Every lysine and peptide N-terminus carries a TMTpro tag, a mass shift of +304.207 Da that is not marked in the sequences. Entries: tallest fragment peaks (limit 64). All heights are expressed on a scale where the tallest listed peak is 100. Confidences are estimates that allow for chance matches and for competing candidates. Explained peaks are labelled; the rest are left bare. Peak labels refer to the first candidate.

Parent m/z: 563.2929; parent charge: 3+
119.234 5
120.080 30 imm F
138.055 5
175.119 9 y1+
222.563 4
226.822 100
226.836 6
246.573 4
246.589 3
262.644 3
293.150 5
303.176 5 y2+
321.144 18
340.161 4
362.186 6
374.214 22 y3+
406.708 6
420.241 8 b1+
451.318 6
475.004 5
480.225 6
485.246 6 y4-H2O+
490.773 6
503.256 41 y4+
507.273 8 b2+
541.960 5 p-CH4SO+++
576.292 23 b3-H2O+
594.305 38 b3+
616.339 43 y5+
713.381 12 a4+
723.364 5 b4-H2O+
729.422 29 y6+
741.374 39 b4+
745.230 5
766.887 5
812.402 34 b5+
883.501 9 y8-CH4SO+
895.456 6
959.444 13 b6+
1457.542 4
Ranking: {"DSSFAM(ox)LLEAQR": 0.99}
Modified residues: oxidation on M6
Error: -0.2 ppm
Bond coverage: 11 of 11
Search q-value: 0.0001
Observed mass: 1686.857 Da

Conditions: Enzyme: trypsin. The instrument used was Orbitrap Fusion Lumos.